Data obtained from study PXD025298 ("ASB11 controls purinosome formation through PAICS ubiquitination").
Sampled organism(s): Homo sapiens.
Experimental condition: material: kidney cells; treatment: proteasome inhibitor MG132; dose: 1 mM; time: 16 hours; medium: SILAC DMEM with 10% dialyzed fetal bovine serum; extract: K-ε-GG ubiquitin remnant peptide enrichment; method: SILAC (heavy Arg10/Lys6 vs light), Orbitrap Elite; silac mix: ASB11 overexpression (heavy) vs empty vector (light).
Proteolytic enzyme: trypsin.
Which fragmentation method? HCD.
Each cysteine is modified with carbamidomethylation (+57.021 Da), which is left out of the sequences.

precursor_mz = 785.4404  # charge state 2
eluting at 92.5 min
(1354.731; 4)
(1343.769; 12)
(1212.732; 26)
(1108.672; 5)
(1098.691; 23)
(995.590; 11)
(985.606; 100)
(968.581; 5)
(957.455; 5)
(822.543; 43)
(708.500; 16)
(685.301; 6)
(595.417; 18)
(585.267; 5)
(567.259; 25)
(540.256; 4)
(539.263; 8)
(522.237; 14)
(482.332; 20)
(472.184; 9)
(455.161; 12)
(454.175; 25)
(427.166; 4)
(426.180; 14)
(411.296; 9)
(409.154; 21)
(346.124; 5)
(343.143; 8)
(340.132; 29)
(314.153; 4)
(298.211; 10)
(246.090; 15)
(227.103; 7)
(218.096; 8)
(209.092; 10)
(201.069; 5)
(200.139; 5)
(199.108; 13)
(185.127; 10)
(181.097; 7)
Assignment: EPMNIYNLIAIIR[+10.0083]
Chance of being right: 0.99
Competing matches: nothing close
Modifications: a heavy SILAC label on R13
Cleavages seen: 11 of 12
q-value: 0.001
Source protein: Protein bicaudal D homolog 2 (BICD2, Q8TD16)
Organism: Homo sapiens
Neutral mass: 1568.866 Da
Identified fragments:
y1: 185.127
y2: 298.211
y3: 411.296
y4: 482.332
y5: 595.417
y6: 708.500
y7: 822.543
y8: 985.606
y9: 1098.691
y10: 1212.732
y11: 1343.769
b2: 227.103
b4: 472.184
b5: 585.267
y8-NH3: 968.581
b2-H2O: 209.092
b3-H2O: 340.132
b4-H2O: 454.175
b4-NH3: 455.161
b5-H2O: 567.259
b8-H2O: 957.455
a2: 199.108
int MN-CO: 218.096
int MN: 246.090
int PMN: 343.143
int MNIY: 522.237